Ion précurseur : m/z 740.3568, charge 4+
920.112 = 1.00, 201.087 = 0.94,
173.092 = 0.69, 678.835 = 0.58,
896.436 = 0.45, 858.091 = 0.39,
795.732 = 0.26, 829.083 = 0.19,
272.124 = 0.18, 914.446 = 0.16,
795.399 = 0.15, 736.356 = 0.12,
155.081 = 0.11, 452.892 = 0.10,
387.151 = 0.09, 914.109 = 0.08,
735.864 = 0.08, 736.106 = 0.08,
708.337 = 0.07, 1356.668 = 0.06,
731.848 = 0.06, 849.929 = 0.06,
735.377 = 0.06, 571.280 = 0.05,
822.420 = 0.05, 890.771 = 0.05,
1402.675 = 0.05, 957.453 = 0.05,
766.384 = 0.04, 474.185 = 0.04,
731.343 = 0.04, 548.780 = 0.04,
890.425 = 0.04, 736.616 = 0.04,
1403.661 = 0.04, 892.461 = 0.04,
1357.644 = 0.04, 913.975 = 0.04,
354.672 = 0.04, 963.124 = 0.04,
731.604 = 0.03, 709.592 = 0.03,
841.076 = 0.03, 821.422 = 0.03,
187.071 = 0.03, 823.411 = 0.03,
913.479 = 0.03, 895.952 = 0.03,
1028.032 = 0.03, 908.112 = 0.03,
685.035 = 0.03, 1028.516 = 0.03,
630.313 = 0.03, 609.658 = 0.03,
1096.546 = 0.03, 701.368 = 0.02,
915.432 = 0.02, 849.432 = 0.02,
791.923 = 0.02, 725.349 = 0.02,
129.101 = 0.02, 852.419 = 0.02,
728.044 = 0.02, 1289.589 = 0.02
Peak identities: y5 = 571.280, y6 +H = 708.337, y6(2+) = 354.672, y7 +I = 821.422, y8 +A = 892.461, y10 +GF = 1096.546, y10(2+) = 548.780, y11(2+) +Y = 630.313, y12 +P = 1356.668, y12(2+) = 678.835, y12(3+) = 452.892, y13(2+) +L = 735.377, y14(2+) +L = 791.923, y15(2+) +D = 849.432, y16(2+) +K = 913.479, y18(3+) +NL = 685.035, y19(3+) +E = 728.044, y20(3+) +D = 766.384, y21(3+) +S = 795.399, y22(3+) +T = 829.083, y23(3+) +S = 858.091, y24(3+) +D = 896.436, y25(3+) +A = 920.112, y26(3+) +E = 963.124, b2 +AE = 201.087, b3 +A = 272.124, b4 +D = 387.151, b5 +S = 474.185, a2 = 173.092, parent-17(4+) = 736.106, internal AD = 187.071, parent-17(4+) iso1 = 736.356, y21(3+) iso1 = 795.732, y16(2+) iso1 = 913.975
Rank 1: AEADSTSDENLKDLLPYGFAIHHAGMR (0.99)
Chemical formula: C128H196N36O43S; Calculated monoisotopic mass: 2957.3978 Da; Intensity explained: 82%; Bonds covered: 20 of 26; From protein: Pre-mRNA-splicing factor brr2 (brr2, Q9UT24); Protein positions: 803-829; Species: Schizosaccharomyces pombe; Residues the ladder does not order: N10-L11, G18-F19, H23-R27

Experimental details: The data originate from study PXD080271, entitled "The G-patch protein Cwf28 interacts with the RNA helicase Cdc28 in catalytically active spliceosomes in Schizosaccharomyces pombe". The sample was obtained from Schizosaccharomyces pombe. Sample details: strain: h- cwf28-TAP::KanMX4; genotype: Cwf28 C-terminally TAP-tagged; material: tandem affinity purification eluate from cells; treatment: bait: Cwf28-TAP; medium: YE + 5S, 32 °C; extract: tandem affinity purification, tryptic digest. Enzyme: trypsin. Setup: LTQ Orbitrap Elite, HCD.